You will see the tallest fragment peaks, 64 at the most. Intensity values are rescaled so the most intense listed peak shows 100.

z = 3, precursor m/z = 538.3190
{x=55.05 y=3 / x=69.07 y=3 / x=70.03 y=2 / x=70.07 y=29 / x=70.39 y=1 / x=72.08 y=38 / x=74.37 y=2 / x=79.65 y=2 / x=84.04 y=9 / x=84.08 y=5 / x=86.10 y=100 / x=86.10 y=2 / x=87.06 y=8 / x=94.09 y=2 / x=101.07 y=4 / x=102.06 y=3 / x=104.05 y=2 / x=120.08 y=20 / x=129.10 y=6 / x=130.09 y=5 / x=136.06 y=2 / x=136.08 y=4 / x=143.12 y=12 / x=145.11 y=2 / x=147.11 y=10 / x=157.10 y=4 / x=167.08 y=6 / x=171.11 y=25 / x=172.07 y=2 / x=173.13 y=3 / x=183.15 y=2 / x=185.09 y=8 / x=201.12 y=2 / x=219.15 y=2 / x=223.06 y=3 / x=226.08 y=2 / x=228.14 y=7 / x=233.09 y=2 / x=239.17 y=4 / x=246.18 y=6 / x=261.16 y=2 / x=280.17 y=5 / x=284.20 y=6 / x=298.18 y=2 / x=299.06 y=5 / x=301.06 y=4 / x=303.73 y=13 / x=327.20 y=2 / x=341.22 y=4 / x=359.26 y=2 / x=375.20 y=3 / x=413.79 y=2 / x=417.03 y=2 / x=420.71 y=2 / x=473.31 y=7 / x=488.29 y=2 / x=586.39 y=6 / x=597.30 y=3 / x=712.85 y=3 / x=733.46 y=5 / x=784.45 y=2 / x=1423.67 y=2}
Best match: VAIPSLGNQFINLVK
Probability correct: 0.99
Alternative assignments: none
Molecular formula: C75H125N19O20
Calculated monoisotopic mass: 1611.9348 Da
Precursor mass error: +0.2 ppm
Bond coverage: 9 of 14
Measured neutral mass: 1611.935 Da
Order not shown by the fragments: V1-A2, P4-G7, N8-Q9
Fragment matches: 147.11 y1, 246.18 y2, 359.26 y3, 473.31 y4, 586.39 y5, 733.46 y6, 488.29 y8 2+, 171.11 b2, 284.20 b3, 129.10 y1-H2O, 130.09 y1-NH3, 143.12 a2, 157.10 int PS-CO, 167.08 int PS-H2O, 172.07 int GN, 173.13 int SL-CO, 185.09 int PS, 201.12 int SL, 228.14 int IN, 261.16 int FI, 280.17 int IPS-H2O, 298.18 int IPS, 327.20 int NLV, 341.22 int INL, 375.20 int FIN, 597.30 int PSLGNQ, 70.07 P immonium, 72.08 V immonium, 84.04 Q-NH3 immonium, 84.08 K-NH3 immonium, 86.10 L/I immonium, 87.06 N immonium, 101.07 Q immonium, 120.08 F immonium

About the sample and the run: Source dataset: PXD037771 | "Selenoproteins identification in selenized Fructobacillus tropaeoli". Sample origin: Fructobacillus tropaeoli. Conditions of this sample: strain: CRL 2034; material: cell-free extract; medium: MRSf; time: 24 h growth; extract: size-exclusion chromatography selenium peak fraction, trypsin digest. Protease: trypsin. Peptides were fragmented with HCD and the spectra were recorded on Q Exactive HF.